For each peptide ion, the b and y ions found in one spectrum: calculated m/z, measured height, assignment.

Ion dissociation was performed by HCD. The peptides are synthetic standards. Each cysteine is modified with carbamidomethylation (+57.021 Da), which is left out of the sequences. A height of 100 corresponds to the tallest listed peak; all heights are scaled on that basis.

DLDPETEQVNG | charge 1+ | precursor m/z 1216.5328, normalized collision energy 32
190.08	22	y2
229.12	24	b2
344.15	35	b3
417.21	12	y4
441.20	31	b4
570.24	24	b5
671.29	53	b6
800.33	100	b7
873.39	31	y8
928.39	98	b8
1027.46	24	b9

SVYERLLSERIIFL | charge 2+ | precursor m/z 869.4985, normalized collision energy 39
132.10	7	y1
187.11	55	b2
279.17	60	y2
350.17	23	b3
479.21	10	b4
617.33	100	b10²⁺
630.40	50	y10²⁺
635.31	29	b5
661.44	31	y5
673.88	21	b11²⁺
694.92	6	y11²⁺
730.42	22	b12²⁺
748.40	12	b6
776.45	14	y12²⁺
803.95	22	b13²⁺
861.48	41	b7
877.51	53	y7
948.51	15	b8
990.60	63	y8
1077.56	34	b9
1103.68	57	y9

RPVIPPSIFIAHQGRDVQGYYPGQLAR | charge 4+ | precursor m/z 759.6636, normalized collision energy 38
175.12	75	y1
246.16	8	y2
282.19	15	b5²⁺
321.19	18	y6²⁺
353.23	12	b3
359.24	9	y3
374.23	2	b7²⁺
402.72	2	y7²⁺
430.77	3	b8²⁺
466.31	78	b4
486.29	2	b13³⁺
487.30	7	y4
504.31	8	b9²⁺
544.32	27	y5
563.37	2	b5
595.67	3	b16³⁺
615.64	2	y16³⁺
641.37	100	y6
671.38	5	b18³⁺
690.38	4	b19³⁺
747.45	57	b7
790.40	14	y14²⁺
804.44	18	y7
831.44	2	b22³⁺
850.45	3	b23³⁺
854.43	17	y15²⁺
857.45	13	y23³⁺
860.54	51	b8
893.00	7	b16²⁺
922.96	27	y16²⁺
958.48	40	y17²⁺
967.50	7	y8
1007.60	25	b9
1015.02	15	y18²⁺
1024.52	17	y9
1035.07	5	b19²⁺
1088.56	13	y19²⁺
1116.61	3	b20²⁺
1120.69	3	b10
1152.58	7	y10
1188.61	4	y21²⁺
1191.72	10	b11
1237.14	2	y22²⁺
1251.65	9	y11
1366.68	5	y12

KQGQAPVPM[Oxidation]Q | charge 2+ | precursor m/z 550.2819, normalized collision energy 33
147.08	29	y1
294.11	13	y2
305.67	2	b6²⁺
391.16	100	y3
403.73	3	b8²⁺
442.24	2	b4
490.23	2	y4
513.28	10	b5
587.29	4	y5
610.33	5	b6
658.32	2	y6
709.40	66	b7
953.49	4	b9

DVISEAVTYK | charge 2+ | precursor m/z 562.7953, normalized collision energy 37
147.11	31	y1
215.10	79	b2
310.18	42	y2
328.19	5	b3
411.22	80	y3
510.29	20	y4
581.33	26	y5
710.37	25	y6
797.40	100	y7
910.49	45	y8

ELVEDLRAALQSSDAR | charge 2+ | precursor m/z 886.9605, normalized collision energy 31
175.12	9	y1
243.13	7	b2
246.16	92	y2
471.24	1	b4
537.79	2	y10²⁺
594.33	100	y11²⁺
651.84	9	y12²⁺
663.31	4	y6
776.39	2	y7
822.44	17	y15²⁺
847.43	2	y8
855.46	6	b7
918.46	8	y9
926.49	2	b8
1110.62	3	b10
1238.67	2	b11
1527.76	50	b14
1598.80	2	b15

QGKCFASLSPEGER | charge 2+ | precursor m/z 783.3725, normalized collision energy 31
175.12	20	y1
186.09	4	b2
304.16	2	y2
314.18	10	b3
361.18	26	y3
474.21	9	b4
490.23	3	y4
587.28	63	y5
621.28	7	b5
674.31	84	y6
690.83	27	y12²⁺
692.32	6	b6
719.34	13	y13²⁺
779.35	2	b7
787.39	41	y7
874.43	100	y8
892.43	3	b8
945.46	81	y9
979.47	3	b9
1092.53	67	y10
1252.56	80	y11
1380.66	5	y12

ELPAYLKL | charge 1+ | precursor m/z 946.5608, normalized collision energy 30
243.13	13	b2
260.20	47	y2
340.19	12	b3
373.28	24	y3
411.22	34	b4
536.34	19	y4
574.29	81	b5
687.37	35	b6
704.43	100	y6

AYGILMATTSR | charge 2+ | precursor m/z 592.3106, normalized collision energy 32
175.12	5	y1
235.11	27	b2
262.15	2	y2
292.13	55	b3
363.20	5	y3
390.21	1	y7²⁺
405.21	13	b4
464.25	14	y4
518.30	3	b5
535.28	36	y5
666.32	66	y6
779.41	100	y7
892.49	9	y8
949.51	55	y9

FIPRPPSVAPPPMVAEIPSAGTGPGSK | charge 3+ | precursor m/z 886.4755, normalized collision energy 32
147.11	4	y1
234.14	2	y2
261.16	5	b2
358.21	1	b3
388.22	13	y4
429.72	9	y10²⁺
445.24	14	y5
483.28	3	b9²⁺
514.31	6	b4
531.81	7	b10²⁺
546.29	6	y6
580.33	11	b11²⁺
603.31	12	y7
628.86	6	b12²⁺
674.35	9	y8
694.38	5	b13²⁺
743.92	5	b14²⁺
749.88	1	y16²⁺
761.38	9	y9
779.43	5	b15²⁺
795.45	2	b7
798.41	20	y17²⁺
843.96	5	b16²⁺
846.93	18	y18²⁺
858.43	100	y10
894.52	7	b8
965.56	72	b9
971.52	12	y11
1062.61	7	b10
1100.56	7	y12
1171.60	10	y13
1199.13	2	y25²⁺
1270.66	4	y14
1387.76	4	b13
1486.82	1	b14
1498.76	5	y16
1595.81	3	y17
1686.90	3	b16

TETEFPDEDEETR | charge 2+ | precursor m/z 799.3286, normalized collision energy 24
231.10	24	b2
276.17	2	y2
332.15	8	b3
405.21	1	y3
461.19	13	b4
495.70	4	y8²⁺
534.25	2	y4
569.24	12	y9²⁺
608.26	12	b5
649.28	3	y5
684.28	7	y11²⁺
778.32	3	y6
893.35	3	y7
990.40	100	y8
1137.47	25	y9
1266.51	7	y10
1367.56	11	y11

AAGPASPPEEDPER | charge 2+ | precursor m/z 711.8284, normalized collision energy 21
297.16	3	b4
368.19	13	b5
401.21	17	y3
455.22	60	b6
484.72	17	y8²⁺
516.24	3	y4
552.28	3	b7
612.28	40	y11²⁺
640.79	63	y12²⁺
676.31	3	y13²⁺
871.38	7	y7
968.43	100	y8
1022.44	7	b11
1055.46	17	y9